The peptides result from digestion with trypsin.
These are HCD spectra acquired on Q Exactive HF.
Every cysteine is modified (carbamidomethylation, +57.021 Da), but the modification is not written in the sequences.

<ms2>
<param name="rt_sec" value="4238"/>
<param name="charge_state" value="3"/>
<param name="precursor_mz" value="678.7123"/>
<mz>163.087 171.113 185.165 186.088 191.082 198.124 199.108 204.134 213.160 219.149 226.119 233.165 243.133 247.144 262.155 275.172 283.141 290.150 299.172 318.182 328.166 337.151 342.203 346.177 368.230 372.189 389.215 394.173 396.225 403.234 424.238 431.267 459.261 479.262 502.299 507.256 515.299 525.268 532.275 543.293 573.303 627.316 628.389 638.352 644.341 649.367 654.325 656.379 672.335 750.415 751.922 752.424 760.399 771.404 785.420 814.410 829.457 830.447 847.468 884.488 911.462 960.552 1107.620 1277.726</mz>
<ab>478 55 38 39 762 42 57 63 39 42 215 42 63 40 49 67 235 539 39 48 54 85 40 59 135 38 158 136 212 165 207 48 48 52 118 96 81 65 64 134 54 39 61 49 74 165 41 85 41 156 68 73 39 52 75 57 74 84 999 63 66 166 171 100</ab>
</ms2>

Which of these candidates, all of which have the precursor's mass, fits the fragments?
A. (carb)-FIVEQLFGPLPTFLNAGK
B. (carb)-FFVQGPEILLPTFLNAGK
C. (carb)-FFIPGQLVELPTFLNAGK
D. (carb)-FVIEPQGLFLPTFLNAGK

Final answer: D, (carb)-FVIEPQGLFLPTFLNAGK. Totals of matched b and y ions: 13 for A, 10 for B, 10 for C and 17 for D.

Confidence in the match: 90%
Identified fragments: a1 = 163.087, int GL = 171.113, int VI-28 = 185.165, int QG = 186.088, b1 = 191.082, int PQ-28 = 198.124, int PT = 199.108, y2 = 204.134, int VI = 213.160, int PQ = 226.119, int IE = 243.133, a2 = 262.155, y3 = 275.172, int PQG = 283.141, b2 = 290.150, int QGL = 299.172, int GLF = 318.182, int PTF-18 = 328.166, int VIE = 342.203, int PTF = 346.177, y4-17 = 372.189, y4 = 389.215, int PQGL = 396.225, b3 = 403.234, y8(2+) = 424.238, int GLFL = 431.267, int FLPT = 459.261, y5 = 502.299, b4 = 532.275, int PQGLF = 543.293, int PTFLN = 573.303, int PTFLNA = 644.341, y6 = 649.367, int PQGLFL = 656.379, y7 = 750.415, y14(2+) = 751.922, y14(2+) 13C = 752.424, b7 = 814.410, y8-18 = 829.457, y8-17 = 830.447, y8 = 847.468, y9 = 960.552, y10 = 1107.620, y12 = 1277.726